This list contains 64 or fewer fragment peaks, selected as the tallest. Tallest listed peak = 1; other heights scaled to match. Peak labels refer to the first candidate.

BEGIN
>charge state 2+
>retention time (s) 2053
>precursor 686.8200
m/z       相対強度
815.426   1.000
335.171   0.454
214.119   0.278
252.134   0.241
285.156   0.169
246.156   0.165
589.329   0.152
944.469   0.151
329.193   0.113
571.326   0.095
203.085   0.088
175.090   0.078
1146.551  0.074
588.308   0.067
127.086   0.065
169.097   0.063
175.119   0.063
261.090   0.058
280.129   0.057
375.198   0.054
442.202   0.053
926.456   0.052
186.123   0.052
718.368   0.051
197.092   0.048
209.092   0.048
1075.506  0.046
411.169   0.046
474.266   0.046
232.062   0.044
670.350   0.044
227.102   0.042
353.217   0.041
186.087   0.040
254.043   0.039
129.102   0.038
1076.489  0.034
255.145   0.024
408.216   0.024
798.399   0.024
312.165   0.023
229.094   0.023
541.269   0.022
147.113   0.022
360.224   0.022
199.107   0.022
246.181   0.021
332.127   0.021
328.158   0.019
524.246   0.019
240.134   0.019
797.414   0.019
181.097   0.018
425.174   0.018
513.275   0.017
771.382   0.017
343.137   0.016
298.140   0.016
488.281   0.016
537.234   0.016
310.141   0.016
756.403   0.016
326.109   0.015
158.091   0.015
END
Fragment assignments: 815.43 = y7, 246.16 = y2, 589.33 = y5, 944.47 = y8, 571.33 = y5-H2O, 203.09 = internal-AM, 175.09 = internal-AM-CO, 1146.55 = y10, 169.10 = internal-PA, 175.12 = y1, 261.09 = internal-ME, 280.13 = b3-H2O, 375.20 = y3, 926.46 = y8-H2O, 718.37 = y6, 209.09 = b2-H2O, 1075.51 = y9, 411.17 = b4-H2O, 227.10 = b2, 408.22 = y7²⁺, 798.40 = y7-NH3, 199.11 = a2, 332.13 = internal-AME, 797.41 = y7-H2O, 298.14 = b3, 488.28 = y4, 158.09 = y1-NH3
Suggested sequence: EPAMEPETLEAR 0.90
Molecular formula: C57H93N15O22S | Error: -6.2 ppm | Intensity explained: 53% | Cleavages seen: 10 of 11

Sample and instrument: Organism: Homo sapiens. The digest was prepared with trypsin. The peptide ions were fragmented by HCD.